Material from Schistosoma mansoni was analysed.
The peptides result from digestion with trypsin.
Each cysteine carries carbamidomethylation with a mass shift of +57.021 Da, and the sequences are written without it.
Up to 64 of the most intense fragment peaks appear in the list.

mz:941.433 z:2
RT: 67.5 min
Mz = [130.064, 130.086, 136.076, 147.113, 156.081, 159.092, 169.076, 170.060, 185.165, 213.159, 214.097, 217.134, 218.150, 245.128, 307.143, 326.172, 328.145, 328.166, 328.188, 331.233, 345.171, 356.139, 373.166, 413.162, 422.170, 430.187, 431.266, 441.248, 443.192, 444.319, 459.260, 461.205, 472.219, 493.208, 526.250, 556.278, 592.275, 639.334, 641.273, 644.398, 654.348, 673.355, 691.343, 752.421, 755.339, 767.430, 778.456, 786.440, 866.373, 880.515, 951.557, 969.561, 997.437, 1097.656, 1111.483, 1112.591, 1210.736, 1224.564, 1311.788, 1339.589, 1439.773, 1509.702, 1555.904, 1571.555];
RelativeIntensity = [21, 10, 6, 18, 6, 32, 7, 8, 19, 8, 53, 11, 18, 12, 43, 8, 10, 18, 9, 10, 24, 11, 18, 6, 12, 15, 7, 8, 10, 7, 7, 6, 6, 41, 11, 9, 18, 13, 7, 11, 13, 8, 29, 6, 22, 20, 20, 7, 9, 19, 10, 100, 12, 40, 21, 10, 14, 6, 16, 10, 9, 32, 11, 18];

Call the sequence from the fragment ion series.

The precursor at m/z 941.433, charge 2+, has a neutral mass of 1880.851 Da.

y series, read from the C-terminus, beginning at water plus a proton (19.018):
y1 147.113: +128.095 = K
y2 307.143: +160.030 = C(+57.02)
y3 422.170: +115.027 = D
y4 493.208: +71.038 = A
y5 592.275: +99.067 = V
y6 755.339: +163.064 = Y
y8 997.437: +242.098 = a gap (could be N + Q, in either order)
y9 1111.483: +114.046 = N
y10 1224.564: +113.081 = L/I
y11 1339.589: +115.025 = D
y13 1509.702: +170.113 = a gap (could be A + V, or G + L/I, in either order)
Remainder from the last y ion to MH+: 372.16 = maybe W + W

Start at 1.007 (a proton) and follow the b series from the N-terminus:
b2 373.166: +372.159 = maybe W + W
b3 430.187: +57.021 = G

Across the two ladders, b 430.187 to the complement of y 1339.589: 113.09 = L/I

Putting the steps together: [372.159]GLDLN[242.098]YVADCK. This is not a full sequence. Read L as L or I.

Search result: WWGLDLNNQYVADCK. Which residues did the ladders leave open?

Gap 372.159 -> WW (372.159)
Gap 242.098 -> NQ (242.102)
Total: 1880.852 Da calculated, 1880.851 Da from the precursor.

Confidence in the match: secure, 99%
Assigned peaks: 130.086: y1-NH3+; 136.076: imm Y; 147.113: y1+; 159.092: imm W; 307.143: y2+; 345.171: a2+; 373.166: b2+; 422.170: y3+; 430.187: b3+; 472.219: internal WGLD; 493.208: y4+; 592.275: y5+; 755.339: y6+; 866.373: y7-NH3+; 997.437: y8+; 1111.483: y9+; 1224.564: y10+; 1339.589: y11+; 1509.702: y13+
Further peaks fit a co-eluting peptide: VIDPFTIKPIDAELLAK, charge 2, m/z 942.05; its peaks: 213.159: b2+; 218.150: y2+; 328.188: b3+; 331.233: y3+; 444.319: y4+; 644.398: y6+; 673.355: b6+; 786.440: b7+; 969.561: y9+; 1097.656: y10+; 1210.736: y11+; 1311.788: y12+; 1439.773: b13+; 1555.904: y14+